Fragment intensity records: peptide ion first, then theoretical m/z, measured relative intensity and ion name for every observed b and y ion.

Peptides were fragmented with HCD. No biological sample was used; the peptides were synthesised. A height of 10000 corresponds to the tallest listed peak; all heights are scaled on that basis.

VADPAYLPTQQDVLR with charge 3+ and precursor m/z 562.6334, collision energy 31
171.11;6987 b2 / 175.12;10000 y1 / 286.14;2510 b3 / 288.20;2722 y2 / 387.27;2488 y3 / 430.24;113 y7²⁺ / 454.23;1807 b5 / 478.76;5029 y8²⁺ / 502.30;3606 y4 / 617.29;4565 b6
700.88;1145 y12²⁺ / 730.38;2083 b7 / 758.42;3784 y6 / 859.46;2908 y7 / 956.52;9800 y8 / 1069.60;544 y9

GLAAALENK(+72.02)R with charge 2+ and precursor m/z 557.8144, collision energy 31
171.11;9111 b2 / 175.12;6958 y1 / 242.15;7173 b3 / 313.19;4062 b4 / 366.21;2050 y5²⁺ / 375.24;1287 y2 / 384.22;1685 b5 / 401.72;910 y6²⁺ / 437.24;1536 y7²⁺ / 489.28;1495 y3
618.32;10000 y4 / 731.40;9771 y5 / 802.44;8433 y6 / 873.48;8687 y7 / 944.52;3611 y8

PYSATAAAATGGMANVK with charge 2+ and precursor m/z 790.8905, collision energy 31
147.11;10000 y1 / 246.18;2487 y2 / 261.12;6411 b2 / 348.16;5850 b3 / 360.22;790 y3 / 419.19;2290 b4 / 460.24;131 y10²⁺ / 520.24;1549 b5 / 531.27;389 y12²⁺ / 562.30;166 y5
591.28;4211 b6 / 619.32;938 y6 / 662.31;1887 b7 / 676.34;3364 y7 / 733.35;2054 b8 / 777.39;3687 y8 / 804.39;2336 b9 / 848.43;2032 y9 / 919.47;6172 y10 / 962.46;327 b11
990.50;5527 y11 / 1019.48;520 b12 / 1061.54;3845 y12 / 1150.52;154 b13 / 1162.59;865 y13 / 1233.63;2930 y14 / 1320.66;2654 y15 / 1483.72;184 y16

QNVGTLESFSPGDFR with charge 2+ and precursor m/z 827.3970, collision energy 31
175.12;2246 y1 / 243.11;4360 b2 / 322.19;10000 y2 / 342.18;1691 b3 / 413.20;522 y7²⁺ / 437.21;1021 y3 / 494.24;425 y4 / 500.25;599 b5 / 591.29;3726 y5 / 613.33;171 b6
678.32;3713 y6 / 706.35;56 y13²⁺ / 742.37;89 b7 / 825.39;1763 y7 / 829.41;300 b8 / 912.42;4534 y8 / 1041.46;4155 y9 / 1063.51;25 b10 / 1154.55;2642 y10 / 1160.56;411 b11
1255.60;803 y11 / 1312.62;4526 y12 / 1411.69;1656 y13 / 1479.68;18 b14

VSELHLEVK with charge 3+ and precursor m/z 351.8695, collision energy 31
147.11;5444 y1 / 187.11;1705 b2 / 244.66;16 y4²⁺ / 246.18;5503 y2 / 283.65;33 b5²⁺ / 313.19;2271 y5²⁺ / 316.15;202 b3 / 340.19;78 b6²⁺ / 369.73;3938 y6²⁺ / 375.22;903 y3
434.25;1037 y7²⁺ / 454.25;27 b8²⁺ / 477.77;10000 y8²⁺ / 488.31;2932 y4 / 566.29;106 b5 / 625.37;3584 y5 / 679.38;29 b6 / 738.45;2949 y6 / 808.42;1036 b7 / 867.49;134 y7

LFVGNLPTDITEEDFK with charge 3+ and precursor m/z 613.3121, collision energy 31
147.11;1389 y1 / 205.11;172 y3²⁺ / 261.16;10000 b2 / 294.18;4822 y2 / 334.15;116 y5²⁺ / 360.23;482 b3 / 384.67;238 y6²⁺ / 409.21;1880 y3 / 417.25;192 b4 / 498.73;143 y8²⁺
531.29;1857 b5 / 538.25;1320 y4 / 597.78;1732 y10²⁺ / 644.38;2208 b6 / 654.32;399 y11²⁺ / 667.29;2583 y5 / 768.34;6807 y6 / 881.43;3042 y7 / 996.45;2233 y8 / 1070.59;105 b10
1097.50;1611 y9 / 1171.64;141 b11 / 1194.55;2639 y10

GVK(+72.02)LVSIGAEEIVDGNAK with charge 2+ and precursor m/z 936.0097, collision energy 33
147.11;822 y1 / 157.10;767 b2 / 218.15;523 y2 / 332.19;325 y3 / 357.21;10000 b3 / 389.21;3518 y4 / 470.30;2866 b4 / 504.24;2695 y5 / 569.37;884 b5 / 603.31;2167 y6
656.40;367 b6 / 716.39;1111 y7 / 845.44;936 y8 / 974.48;1179 y9 / 1045.52;1583 y10 / 1102.54;7783 y11 / 1215.62;2208 y12 / 1302.65;6631 y13 / 1401.72;3335 y14 / 1514.81;1602 y15

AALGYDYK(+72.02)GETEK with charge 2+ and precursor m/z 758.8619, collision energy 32
143.08;4819 b2 / 147.11;2666 y1 / 256.17;2209 b3 / 276.16;1116 y2 / 313.19;2537 b4 / 377.20;3999 y3 / 463.73;667 y7²⁺ / 476.25;367 b5 / 506.24;1290 b9²⁺ / 506.25;1290 y4
521.24;99 y8²⁺ / 563.27;8867 y5 / 591.28;424 b6 / 602.77;786 y9²⁺ / 621.29;113 b11²⁺ / 631.28;197 y10²⁺ / 687.82;610 y11²⁺ / 723.34;206 y12²⁺ / 754.34;120 b7 / 763.38;4741 y6
926.45;5601 y7 / 954.46;53 b8 / 1041.47;8091 y8 / 1204.54;4041 y9 / 1261.56;10000 y10 / 1374.64;1449 y11

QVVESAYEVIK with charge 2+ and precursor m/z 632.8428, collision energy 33
147.11;5229 y1 / 228.13;2113 b2 / 260.20;1718 y2 / 359.27;1494 y3 / 405.22;1445 y7²⁺ / 488.31;1174 y4 / 651.37;2354 y5 / 722.41;1576 y6 / 809.44;6206 y7 / 938.48;5757 y8
1037.55;10000 y9 / 1136.62;1360 y10